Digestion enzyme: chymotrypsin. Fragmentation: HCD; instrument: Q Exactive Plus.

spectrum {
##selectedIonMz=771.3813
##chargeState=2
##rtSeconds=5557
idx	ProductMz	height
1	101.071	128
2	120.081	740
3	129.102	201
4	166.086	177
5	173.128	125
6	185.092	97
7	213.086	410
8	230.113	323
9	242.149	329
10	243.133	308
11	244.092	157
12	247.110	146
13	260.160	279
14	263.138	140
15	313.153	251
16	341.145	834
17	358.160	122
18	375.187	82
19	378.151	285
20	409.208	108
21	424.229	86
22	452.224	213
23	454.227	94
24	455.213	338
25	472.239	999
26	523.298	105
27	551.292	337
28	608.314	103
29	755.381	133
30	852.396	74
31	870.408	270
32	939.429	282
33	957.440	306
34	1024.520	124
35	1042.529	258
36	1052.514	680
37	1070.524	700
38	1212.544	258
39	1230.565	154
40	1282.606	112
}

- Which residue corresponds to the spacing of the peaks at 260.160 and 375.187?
  That is a gap of 115.027, so it matches aspartate (D) (residue mass 115.027).

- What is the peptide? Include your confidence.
  SLGGHVGFDSLPDQL
ID confidence: 99%

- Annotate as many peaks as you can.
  {"y4": 472.239, "int PDQ": 341.145, "immonium F": 120.081, "b11": 1070.524, "b11-H2O": 1052.514, "int PD": 213.086, "y4-NH3": 455.213, "b6": 551.292, "y2-H2O": 242.149, "y2-NH3": 243.133, "b10": 957.440, "b10-H2O": 939.429, "y2": 260.160, "b9": 870.408, "a11": 1042.529, "b5": 452.224, "int DQ": 244.092, "b8": 755.381, "immonium Q": 101.071, "a2": 173.128, "y3-NH3": 358.160, "b13": 1282.606, "a6": 523.298, "b7": 608.314, "int PD-CO": 185.092, "y4-H2O": 454.227, "a5": 424.229, "y3": 375.187, "b9-H2O": 852.396}

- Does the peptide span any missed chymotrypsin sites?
  2, namely after L2 and F8.

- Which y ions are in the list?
  y2, y3 and y4.

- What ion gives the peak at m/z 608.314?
  m/z 608.314 corresponds to b7, i.e. the first 7 residues (SLGGHVG), charge 1+.